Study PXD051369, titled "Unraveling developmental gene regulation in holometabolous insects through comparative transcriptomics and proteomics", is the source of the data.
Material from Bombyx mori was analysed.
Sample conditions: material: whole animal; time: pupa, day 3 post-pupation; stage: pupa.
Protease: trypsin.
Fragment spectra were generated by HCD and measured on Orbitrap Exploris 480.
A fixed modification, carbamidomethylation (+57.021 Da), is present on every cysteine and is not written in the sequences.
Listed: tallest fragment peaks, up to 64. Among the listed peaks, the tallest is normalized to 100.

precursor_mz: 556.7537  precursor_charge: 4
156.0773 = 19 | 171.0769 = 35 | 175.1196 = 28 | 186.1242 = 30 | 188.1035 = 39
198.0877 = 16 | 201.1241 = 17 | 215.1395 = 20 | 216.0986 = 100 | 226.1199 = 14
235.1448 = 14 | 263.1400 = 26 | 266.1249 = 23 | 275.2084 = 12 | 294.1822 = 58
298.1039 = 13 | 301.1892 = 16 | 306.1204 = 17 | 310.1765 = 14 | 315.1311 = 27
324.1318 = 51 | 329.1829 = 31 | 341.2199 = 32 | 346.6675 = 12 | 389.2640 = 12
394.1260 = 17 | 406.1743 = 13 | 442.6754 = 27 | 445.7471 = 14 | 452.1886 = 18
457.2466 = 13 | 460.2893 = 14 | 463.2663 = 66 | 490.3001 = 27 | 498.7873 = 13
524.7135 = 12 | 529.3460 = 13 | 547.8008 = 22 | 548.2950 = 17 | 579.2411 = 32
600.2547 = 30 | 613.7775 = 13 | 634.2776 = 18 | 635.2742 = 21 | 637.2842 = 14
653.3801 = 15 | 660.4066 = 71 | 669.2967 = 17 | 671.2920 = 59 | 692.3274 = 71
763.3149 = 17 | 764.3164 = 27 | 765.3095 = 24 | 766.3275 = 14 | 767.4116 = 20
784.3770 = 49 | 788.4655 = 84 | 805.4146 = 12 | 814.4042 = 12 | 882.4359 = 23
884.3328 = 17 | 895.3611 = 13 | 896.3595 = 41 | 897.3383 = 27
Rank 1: IGKDYDIEM(ox)NM(ox)DNYTNKK 0.90
Mods: oxidation on M9 and oxidation on M11
Chemical formula: C93H146N24O35S2
Monoisotopic mass: 2222.9824 Da
Share of listed intensity explained: 10%
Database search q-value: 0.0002
Precursor neutral mass: 2222.986 Da
Assigned peaks: 275.2084 y2 | 490.3001 y4 | 767.4116 y6 | 882.4359 y7 | 692.3274 b6 | 346.6675 b6++ | 805.4146 b7
Probably co-isolated: DAHQSLLATR, 2+, precursor 556.30. Ions: 175.1196 y1 | 324.1318 b3 | 452.1886 b4 | 460.2893 y4 | 660.4066 y6 | 788.4655 y7